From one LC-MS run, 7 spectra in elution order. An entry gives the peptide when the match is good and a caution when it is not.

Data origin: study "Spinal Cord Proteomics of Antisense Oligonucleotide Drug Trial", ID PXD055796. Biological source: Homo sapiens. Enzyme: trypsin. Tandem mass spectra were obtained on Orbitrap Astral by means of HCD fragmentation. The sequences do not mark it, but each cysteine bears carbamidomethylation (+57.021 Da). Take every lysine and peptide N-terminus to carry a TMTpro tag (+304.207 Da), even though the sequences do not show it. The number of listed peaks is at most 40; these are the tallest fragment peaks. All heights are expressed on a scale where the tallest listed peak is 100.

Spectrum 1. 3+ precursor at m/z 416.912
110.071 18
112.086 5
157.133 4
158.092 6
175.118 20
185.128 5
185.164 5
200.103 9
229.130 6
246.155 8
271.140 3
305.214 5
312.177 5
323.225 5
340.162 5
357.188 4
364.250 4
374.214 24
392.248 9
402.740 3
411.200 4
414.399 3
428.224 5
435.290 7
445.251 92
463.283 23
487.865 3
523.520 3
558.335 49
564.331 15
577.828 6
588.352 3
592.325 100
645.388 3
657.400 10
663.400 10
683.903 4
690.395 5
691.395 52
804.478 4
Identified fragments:
175.12 → y1
246.16 → y2
374.21 → y3
445.25 → y4
558.34 → y5
657.40 → y6
392.25 → b1
463.28 → b2
592.33 → b3
691.40 → b4
804.48 → b5
158.09 → y1-17
229.13 → y2-17
357.19 → y3-17
428.22 → y4-17
364.25 → a1
435.29 → a2
564.33 → a3
663.40 → a4
157.13 → int(IA-28)
185.13 → int(IA)
200.10 → int(AQ)
271.14 → int(AQA)
112.09 → imm R-17
305.21 → cleaved tag
Possible identities: {"SAEVIAQAR": 0.99}
Modified residues: only the fixed ones; Bond coverage: 8 of 8; Cleavage: one end was not made by the enzyme; Order taken from the database: none

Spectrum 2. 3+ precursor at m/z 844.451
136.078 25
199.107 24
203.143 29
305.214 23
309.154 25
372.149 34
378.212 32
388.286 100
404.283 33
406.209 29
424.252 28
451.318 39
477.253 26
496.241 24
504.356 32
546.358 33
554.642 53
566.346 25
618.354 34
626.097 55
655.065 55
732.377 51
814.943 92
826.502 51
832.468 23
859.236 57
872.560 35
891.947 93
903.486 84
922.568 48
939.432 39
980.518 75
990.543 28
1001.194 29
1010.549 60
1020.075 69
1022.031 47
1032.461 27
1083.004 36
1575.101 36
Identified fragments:
451.32 → y1
566.35 → y2
826.50 → y4
814.94 → y12^2
618.35 → b3
903.49 → b6
305.21 → cleaved tag
Possible identities: {"QGQDVAPPPNPGDQIFN[+0.9840]K": 0.70}

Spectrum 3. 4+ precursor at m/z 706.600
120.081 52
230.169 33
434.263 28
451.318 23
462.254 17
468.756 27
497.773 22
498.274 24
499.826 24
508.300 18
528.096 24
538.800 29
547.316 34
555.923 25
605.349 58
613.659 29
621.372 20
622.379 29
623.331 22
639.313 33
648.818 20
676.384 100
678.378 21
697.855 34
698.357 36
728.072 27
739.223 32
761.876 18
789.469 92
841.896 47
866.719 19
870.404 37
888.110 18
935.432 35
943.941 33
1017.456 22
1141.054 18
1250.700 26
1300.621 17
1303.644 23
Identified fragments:
622.38 → y5
462.25 → y8^2
497.77 → y9^2
697.86 → y13^2
761.88 → y14^2
841.90 → y15^2
870.40 → y16^2
943.94 → y17^2
1017.46 → y18^2
434.26 → b1
676.38 → b3
789.47 → b4
1300.62 → b8
508.30 → y4-17
605.35 → y5-17
639.31 → y12-18^2
935.43 → y17-17^2
120.08 → imm F
498.27 → y9^2 M+1
698.36 → y13^2 M+1
Possible identities: {"ELELM[+15.9949]FGCQVEGDAAETPPRPR isolated at M+1": 0.99}
Modified residues: oxidation on M5; Bond coverage: 11 of 21; Order taken from the database: L2-E3, V10-D13, A15-T17, P18-R22

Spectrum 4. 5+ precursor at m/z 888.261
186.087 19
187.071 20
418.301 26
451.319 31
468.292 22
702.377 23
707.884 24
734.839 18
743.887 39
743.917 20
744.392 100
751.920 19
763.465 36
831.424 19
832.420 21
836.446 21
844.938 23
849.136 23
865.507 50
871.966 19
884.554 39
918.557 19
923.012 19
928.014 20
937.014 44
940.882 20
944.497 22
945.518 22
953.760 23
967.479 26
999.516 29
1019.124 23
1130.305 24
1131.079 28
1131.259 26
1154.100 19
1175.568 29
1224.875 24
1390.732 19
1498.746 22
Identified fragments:
451.32 → y1
763.47 → y5
743.92 → b7^2
937.01 → b11^2
871.97 → b10-17^2
928.01 → b11-18^2
Possible identities: {"YTLENKEEGSLSDTEADAVSGQLPDPTTNPSAGK isolated at M+3": 0.55}

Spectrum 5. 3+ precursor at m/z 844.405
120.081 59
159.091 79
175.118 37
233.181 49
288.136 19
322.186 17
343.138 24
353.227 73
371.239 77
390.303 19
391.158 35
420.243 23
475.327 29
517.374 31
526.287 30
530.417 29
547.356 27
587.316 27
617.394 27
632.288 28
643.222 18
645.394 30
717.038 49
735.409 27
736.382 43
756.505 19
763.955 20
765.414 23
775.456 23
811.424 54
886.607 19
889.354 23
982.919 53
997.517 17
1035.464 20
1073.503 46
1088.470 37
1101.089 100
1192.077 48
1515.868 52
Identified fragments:
175.12 → y1
371.24 → y3
587.32 → y5
1073.50 → y9
811.42 → b5
353.23 → y3-18
391.16 → int(FEN)
120.08 → imm F
159.09 → imm W
Possible identities: {"SAFNSWFENAEEDLTDPVR": 0.85}
Modified residues: only the fixed ones; Bond coverage: 5 of 18; Cleavage: one end was not made by the enzyme; Order taken from the database: S1-S5, W6-A10, E11-L14, T15-D16, P17-V18

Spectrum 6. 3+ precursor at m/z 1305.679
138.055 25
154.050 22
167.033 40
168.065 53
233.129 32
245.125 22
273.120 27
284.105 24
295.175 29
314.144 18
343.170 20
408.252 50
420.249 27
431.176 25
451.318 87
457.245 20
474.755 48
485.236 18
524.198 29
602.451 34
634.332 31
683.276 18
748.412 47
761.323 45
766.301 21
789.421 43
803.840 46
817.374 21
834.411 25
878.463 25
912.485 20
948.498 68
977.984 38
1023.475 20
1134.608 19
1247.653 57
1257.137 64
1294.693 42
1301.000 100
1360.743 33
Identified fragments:
451.32 → y1
1294.69 → y9
420.25 → b1
748.41 → b5
948.50 → b7
1247.65 → b9
1360.74 → b10
273.12 → int(GQS)
431.18 → int(SVDE)
Possible identities: {"DASVAEAWLLGQEPYLSSREIGQSVDEVEK isolated at M+1": 0.40, "DASVAEAWLLGQ[+0.9840]EPYLSSREIGQSVDEVEK": 0.20}
Deamidation and a 13C precursor both add about 1 Da.

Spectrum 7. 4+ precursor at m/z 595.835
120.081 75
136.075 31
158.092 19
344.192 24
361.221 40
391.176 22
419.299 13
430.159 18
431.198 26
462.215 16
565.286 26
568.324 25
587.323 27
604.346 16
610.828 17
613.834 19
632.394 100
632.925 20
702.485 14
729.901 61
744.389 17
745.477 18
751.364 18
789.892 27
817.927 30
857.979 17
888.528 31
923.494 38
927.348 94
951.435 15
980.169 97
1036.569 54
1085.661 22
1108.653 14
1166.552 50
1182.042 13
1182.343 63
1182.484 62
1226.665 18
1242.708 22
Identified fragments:
361.22 → y3
923.49 → y8
1036.57 → y9
587.32 → y10^2
744.39 → y13^2
817.93 → y14^2
632.39 → b3
745.48 → b4
158.09 → y1-17
344.19 → y3-17
1226.67 → y11-18
613.83 → y11-18^2
391.18 → int(FGW)
462.22 → int(FGWA)
120.08 → imm F
136.08 → imm Y
Possible identities: {"LVDLFGWAHLANTYISVR isolated at M+1": 0.90}
Modified residues: only the fixed ones; Bond coverage: 7 of 17; Order taken from the database: L1-D3, G6-A8, A11-I15, S16-R18